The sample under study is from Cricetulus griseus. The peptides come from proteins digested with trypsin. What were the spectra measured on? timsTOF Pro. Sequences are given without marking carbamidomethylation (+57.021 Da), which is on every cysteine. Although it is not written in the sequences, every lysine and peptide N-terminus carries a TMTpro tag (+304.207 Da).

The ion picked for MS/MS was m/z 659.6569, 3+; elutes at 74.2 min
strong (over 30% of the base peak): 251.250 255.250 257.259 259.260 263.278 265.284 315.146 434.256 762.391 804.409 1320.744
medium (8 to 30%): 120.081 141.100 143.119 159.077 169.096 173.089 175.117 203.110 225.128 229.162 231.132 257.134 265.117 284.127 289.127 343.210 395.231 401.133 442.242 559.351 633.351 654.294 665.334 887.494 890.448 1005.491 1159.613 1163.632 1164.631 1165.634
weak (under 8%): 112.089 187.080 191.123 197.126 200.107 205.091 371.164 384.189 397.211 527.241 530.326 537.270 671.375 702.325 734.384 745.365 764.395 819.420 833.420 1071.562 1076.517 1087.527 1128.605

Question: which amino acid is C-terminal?
Arginine (R).

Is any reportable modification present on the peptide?
No, nothing to report.

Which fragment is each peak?
- 175.117: y1 +R
- 537.270: y5
- 665.334: y6 +Q
- 762.391: y7 +P
- 833.420: y8 +A
- 890.448: y9 +G
- 1005.491: y10 +D
- 1076.517: y11 +A
- 434.256: b1 +E
- 804.409: b5
- 1087.527: b8 +PAD
- 745.365: y7-NH3
- 671.375: b4-H2O
- 384.189: internal-PQAS
- 120.081: Imm-F

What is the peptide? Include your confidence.
EPASDPADGAPQASGFR (confidence 99%)

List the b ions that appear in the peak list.
b1, b5 and b8.

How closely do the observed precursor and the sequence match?
Expected m/z 659.6593; deviation -3.6 ppm.